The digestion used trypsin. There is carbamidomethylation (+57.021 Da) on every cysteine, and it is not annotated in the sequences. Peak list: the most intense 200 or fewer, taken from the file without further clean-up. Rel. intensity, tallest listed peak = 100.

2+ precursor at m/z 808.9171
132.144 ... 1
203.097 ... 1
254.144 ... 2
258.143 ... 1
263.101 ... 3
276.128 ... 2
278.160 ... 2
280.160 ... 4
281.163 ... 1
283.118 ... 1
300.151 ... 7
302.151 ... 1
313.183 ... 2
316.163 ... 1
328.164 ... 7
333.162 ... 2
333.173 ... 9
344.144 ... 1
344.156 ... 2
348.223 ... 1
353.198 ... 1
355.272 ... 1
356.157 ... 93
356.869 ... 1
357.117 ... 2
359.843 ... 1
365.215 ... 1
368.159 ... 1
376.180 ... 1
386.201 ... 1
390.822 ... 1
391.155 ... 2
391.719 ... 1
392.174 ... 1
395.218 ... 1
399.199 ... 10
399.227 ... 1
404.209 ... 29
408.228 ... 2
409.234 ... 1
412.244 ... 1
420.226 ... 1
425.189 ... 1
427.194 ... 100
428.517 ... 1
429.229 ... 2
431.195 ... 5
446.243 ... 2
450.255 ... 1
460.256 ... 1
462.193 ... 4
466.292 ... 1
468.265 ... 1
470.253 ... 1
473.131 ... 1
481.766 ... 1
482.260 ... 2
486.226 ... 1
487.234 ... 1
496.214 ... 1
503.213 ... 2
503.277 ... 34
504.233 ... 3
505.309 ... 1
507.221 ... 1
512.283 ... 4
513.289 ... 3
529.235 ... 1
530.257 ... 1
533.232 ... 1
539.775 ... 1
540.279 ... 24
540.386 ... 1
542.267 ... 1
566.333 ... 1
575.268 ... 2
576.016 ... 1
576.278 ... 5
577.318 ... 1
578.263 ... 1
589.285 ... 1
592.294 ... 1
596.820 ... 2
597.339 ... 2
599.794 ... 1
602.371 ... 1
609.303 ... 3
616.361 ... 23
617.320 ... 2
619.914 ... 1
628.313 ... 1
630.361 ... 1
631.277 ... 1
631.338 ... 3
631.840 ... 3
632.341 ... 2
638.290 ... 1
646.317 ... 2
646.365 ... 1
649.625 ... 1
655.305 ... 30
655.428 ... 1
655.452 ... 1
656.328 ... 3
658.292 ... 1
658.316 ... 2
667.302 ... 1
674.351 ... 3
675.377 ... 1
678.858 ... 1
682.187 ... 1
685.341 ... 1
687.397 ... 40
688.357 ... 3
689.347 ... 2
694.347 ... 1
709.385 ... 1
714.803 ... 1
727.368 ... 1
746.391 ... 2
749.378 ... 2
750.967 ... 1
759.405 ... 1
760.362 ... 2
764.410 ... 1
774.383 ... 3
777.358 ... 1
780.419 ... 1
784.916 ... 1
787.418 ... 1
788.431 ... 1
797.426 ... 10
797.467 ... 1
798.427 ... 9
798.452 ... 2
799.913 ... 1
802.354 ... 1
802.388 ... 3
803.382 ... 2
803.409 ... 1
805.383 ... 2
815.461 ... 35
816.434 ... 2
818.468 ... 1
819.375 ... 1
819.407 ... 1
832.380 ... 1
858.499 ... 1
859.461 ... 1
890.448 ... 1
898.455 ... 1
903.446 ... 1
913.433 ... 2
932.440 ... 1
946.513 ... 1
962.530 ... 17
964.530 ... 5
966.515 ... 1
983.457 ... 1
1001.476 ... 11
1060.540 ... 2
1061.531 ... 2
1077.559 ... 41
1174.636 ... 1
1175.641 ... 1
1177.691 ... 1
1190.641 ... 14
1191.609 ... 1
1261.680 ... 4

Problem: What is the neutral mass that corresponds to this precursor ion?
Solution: Computed: 1615.820 Da. Method: (m/z − 1.00728) × 2.

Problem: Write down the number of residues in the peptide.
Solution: 15 amino acid residues.

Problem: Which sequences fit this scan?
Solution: [-17.0265]-QLMALDFQALVAGEK (prob. 0.99)

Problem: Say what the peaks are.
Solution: y2-H2O at 258.143 | DF internal at 263.101 | ALD internal at 300.151 | QAL internal at 313.183 | a3 at 328.164 | y3 at 333.173 | b3 at 356.157 | y4-H2O at 386.201 | DFQ internal at 391.155 | y8-H2O^2+ at 399.227 | y4 at 404.209 | y8^2+ at 408.228 | b4 at 427.194 | MALD internal at 431.195 | DFQA internal at 462.193 | y9^2+ at 481.766 | y5 at 503.277 | a5 at 512.283 | a5 13C at 513.289 | b5 at 540.279 | y6 at 616.361 | y12^2+ at 631.338 | y12^2+ 13C at 631.840 | y12^2+ 13C2 at 632.341 | b6-NH3 at 638.290 | b6 at 655.305 | y7 at 687.397 | y13-NH3^2+ at 688.357 | a7 at 774.383 | parent-H2O^2+ at 799.913 | b7 at 802.388 | y8 at 815.461 | y9 at 962.530 | b9-H2O at 983.457 | b9 at 1001.476 | y10-NH3 at 1060.540 | y10 at 1077.559 | y11 at 1190.641 | y12 at 1261.680

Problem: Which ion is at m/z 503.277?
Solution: mz=503.277; ion=y5; description=the last 5 residues (VAGEK), charge 1+

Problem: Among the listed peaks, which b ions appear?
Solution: b3, b4, b5, b6, b7 and b9.